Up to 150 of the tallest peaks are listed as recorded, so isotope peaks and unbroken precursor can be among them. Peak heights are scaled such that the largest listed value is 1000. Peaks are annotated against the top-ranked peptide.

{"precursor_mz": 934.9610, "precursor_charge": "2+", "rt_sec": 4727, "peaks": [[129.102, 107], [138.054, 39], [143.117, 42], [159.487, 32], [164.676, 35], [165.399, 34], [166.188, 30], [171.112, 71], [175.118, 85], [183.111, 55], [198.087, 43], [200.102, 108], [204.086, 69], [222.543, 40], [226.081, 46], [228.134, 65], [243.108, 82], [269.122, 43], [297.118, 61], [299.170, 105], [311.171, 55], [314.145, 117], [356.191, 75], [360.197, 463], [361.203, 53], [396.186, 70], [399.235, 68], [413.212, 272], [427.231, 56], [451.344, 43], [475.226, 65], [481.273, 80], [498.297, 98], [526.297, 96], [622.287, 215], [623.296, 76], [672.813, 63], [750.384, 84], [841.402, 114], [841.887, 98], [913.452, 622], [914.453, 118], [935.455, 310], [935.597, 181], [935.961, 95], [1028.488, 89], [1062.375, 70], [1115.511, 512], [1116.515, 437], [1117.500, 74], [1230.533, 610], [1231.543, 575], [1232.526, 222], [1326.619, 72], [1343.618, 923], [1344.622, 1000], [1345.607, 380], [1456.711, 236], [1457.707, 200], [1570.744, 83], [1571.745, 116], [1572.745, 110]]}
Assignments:
175.118 → y1+ +R
360.197 → y3+ +NA
475.226 → y4+ +D
622.287 → y5+ +F
750.384 → y6+ +K
913.452 → y7+ +Y
1028.488 → y8+ +D
1115.511 → y9+ +S
1230.533 → y10+ +D
1343.618 → y11+ +L
1456.711 → y12+ +I
1570.744 → y13+ +N
171.112 → b2+ +VA
299.170 → b3+ +Q
413.212 → b4+ +N
526.297 → b5+ +I
841.402 → y14-NH3++
396.186 → b4-NH3+
143.117 → a2+
200.102 → internal AQ
228.134 → internal NI
243.108 → internal QN
314.145 → internal AQN
356.191 → internal QNI
427.231 → internal AQNI
361.203 → y3+ 13C
623.296 → y5+ 13C
914.453 → y7+ 13C
1116.515 → y9+ 13C
1231.543 → y10+ 13C
1344.622 → y11+ 13C
1457.707 → y12+ 13C
1571.745 → y13+ 13C
1572.745 → y13+ 13C2
First choice: VAQNILDSDYKFDNAR [confident, 99%]
PTMs: none; Formula: C81H125N23O28; Calculated mass: 1867.9064 Da; Error: +0.5 ppm; Cleavages seen: 13 of 15; Protein: F-ATPase gamma subunit (MEDL_4040, A0A8S3PYB2); Organism: Mytilus edulis; Residues whose order the peaks leave open: V1-A2, N14-A15

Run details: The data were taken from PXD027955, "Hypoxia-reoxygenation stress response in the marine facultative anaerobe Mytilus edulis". Sample from Mytilus edulis. Sample details: material: digestive gland mitochondria; extract: phosphoprotein enrichment; treatment: normoxic control. Digestion was done with trypsin. Measured on Q Exactive.